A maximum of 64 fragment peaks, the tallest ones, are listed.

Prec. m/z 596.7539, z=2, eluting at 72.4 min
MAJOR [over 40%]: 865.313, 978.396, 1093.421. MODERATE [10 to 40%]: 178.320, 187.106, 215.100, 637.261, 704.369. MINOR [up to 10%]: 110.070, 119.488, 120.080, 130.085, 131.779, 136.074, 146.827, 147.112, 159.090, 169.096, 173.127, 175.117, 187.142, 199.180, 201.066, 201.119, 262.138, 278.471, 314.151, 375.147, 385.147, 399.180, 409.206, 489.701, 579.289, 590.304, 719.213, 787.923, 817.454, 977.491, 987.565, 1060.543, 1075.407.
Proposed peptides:
1) VDIC[+125.0477]C[+125.0477]FDK [secure]
Mods: N-ethylmaleimide on C4 and N-ethylmaleimide on C5 | Calculated monoisotopic mass: 1191.4940 Da | Precursor error: -0.7 ppm | Bond coverage: 7 of 7 | Neutral mass: 1191.493 Da
Labelled peaks:
120.080	immonium F
130.085	y1-NH3+
147.112	y1+
187.106	a2+
215.100	b2+
262.138	y2+
409.206	y3+
489.701	y6++
637.261	y4+
719.213	int C[+125.0477]C[+125.0477]FD
865.313	y5+
978.396	y6+
1075.407	y7-H2O+
1093.421	y7+

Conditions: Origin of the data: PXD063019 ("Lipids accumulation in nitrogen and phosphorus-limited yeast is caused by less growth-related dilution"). The study covers Yarrowia lipolytica and Rhodotorula toruloides. Protease: trypsin. Fragmented by HCD.